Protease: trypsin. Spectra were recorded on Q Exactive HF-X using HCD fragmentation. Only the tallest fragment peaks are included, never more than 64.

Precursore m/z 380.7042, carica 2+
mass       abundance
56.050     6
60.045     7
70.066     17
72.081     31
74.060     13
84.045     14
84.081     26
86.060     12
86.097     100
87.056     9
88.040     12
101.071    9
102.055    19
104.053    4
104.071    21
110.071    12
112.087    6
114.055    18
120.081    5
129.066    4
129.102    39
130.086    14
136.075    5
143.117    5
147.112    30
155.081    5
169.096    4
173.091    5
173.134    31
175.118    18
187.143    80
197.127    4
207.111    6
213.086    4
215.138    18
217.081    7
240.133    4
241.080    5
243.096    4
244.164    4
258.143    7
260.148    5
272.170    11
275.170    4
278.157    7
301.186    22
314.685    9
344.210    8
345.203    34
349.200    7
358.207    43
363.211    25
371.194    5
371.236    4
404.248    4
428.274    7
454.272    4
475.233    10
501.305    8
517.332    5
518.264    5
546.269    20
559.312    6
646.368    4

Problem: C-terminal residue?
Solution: Lysine, K.

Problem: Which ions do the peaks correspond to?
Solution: {"147.112": "y1+", "275.170": "y2+", "475.233": "y4+", "546.269": "y5+", "215.138": "b2+", "129.102": "y1-H2O+", "130.086": "y1-NH3+", "258.143": "y2-NH3+", "197.127": "b2-H2O+", "74.060": "a1+", "187.143": "a2+", "70.066": "immonium P", "84.045": "immonium Q-NH3", "84.081": "immonium K-NH3", "86.097": "immonium L/I", "101.071": "immonium Q"}

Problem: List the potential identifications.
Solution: TIAPCQK, probable

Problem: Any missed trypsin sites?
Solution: None were missed.

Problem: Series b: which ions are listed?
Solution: b2.

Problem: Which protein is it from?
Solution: Stress-70 protein, mitochondrial (HSPA9, P38646), residues 362 to 368.